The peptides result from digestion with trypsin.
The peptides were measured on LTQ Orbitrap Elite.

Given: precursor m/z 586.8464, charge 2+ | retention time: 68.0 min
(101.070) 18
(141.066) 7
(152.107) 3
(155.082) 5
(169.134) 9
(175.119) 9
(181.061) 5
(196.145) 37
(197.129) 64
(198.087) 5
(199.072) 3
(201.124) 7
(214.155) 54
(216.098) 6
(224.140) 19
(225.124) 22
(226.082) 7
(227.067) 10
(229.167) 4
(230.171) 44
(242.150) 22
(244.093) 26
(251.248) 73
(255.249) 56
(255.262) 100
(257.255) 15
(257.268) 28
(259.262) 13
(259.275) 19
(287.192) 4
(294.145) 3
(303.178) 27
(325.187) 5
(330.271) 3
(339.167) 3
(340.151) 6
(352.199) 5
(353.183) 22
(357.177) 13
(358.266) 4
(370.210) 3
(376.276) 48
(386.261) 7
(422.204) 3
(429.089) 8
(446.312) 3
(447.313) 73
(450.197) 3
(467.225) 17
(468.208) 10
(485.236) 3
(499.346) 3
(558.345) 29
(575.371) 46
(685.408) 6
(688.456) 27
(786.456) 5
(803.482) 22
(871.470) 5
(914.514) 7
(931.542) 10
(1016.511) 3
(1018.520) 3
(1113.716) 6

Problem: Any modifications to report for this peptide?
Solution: Yes. Modification entry: a TMT 6/10/11-plex tag on K8.

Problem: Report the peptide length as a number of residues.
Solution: 8 residues long.

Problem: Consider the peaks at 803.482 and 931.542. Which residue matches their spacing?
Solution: Subtraction gives 128.060, which matches the residue mass of glutamine (Q) (128.059).

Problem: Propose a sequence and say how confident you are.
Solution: QLQDLQAK(tmt)
Confidence: 0.99
Alternative assignments: n/a

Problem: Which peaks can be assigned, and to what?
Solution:
- 101.070: a1
- 214.155: a2
- 216.098: int(QD-CO)
- 224.140: b2-H2O
- 225.124: b2-NH3
- 230.171: intact tag
- 242.150: b2
- 244.093: int(QD)
- 352.199: b3-H2O
- 353.183: b3-NH3
- 357.177: int(LQD)
- 358.266: y1-H2O
- 370.210: b3
- 376.276: y1
- 447.313: y2
- 467.225: b4-H2O
- 468.208: b4-NH3
- 485.236: b4
- 558.345: y3-NH3
- 575.371: y3
- 688.456: y4
- 786.456: y5-NH3
- 803.482: y5
- 914.514: y6-NH3
- 931.542: y6